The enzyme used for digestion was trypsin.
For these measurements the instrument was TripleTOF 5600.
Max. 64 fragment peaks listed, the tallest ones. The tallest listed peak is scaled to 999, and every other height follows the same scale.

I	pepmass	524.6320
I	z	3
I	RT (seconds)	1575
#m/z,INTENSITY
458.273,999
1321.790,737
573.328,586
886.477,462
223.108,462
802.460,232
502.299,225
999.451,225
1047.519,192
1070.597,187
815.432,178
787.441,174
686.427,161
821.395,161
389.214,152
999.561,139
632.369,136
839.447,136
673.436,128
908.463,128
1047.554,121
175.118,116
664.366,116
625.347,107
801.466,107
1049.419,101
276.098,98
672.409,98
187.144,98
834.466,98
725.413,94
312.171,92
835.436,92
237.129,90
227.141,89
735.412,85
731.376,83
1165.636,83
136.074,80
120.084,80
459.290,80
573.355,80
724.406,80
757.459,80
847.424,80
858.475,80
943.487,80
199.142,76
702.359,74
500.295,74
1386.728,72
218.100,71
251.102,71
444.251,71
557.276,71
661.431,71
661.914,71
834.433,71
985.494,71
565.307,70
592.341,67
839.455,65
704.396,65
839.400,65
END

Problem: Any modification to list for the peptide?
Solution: None to report.

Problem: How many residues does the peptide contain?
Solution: Number of residues: 14.

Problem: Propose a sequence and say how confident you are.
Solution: SYPRPTIAIALVDR, secure, 99%

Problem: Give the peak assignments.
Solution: 1321.790 is y12+, 573.328 is y5+, 886.477 is b8+, 223.108 is a2+, 502.299 is y4+, 1070.597 is b10+, 815.432 is b7+, 787.441 is a7+, 686.427 is y6+, 389.214 is y3+, 999.561 is b9+, 175.118 is y1+, 136.074 is Y immonium, 757.459 is y7+, 702.359 is b6+, 251.102 is b2+, 592.341 is b11++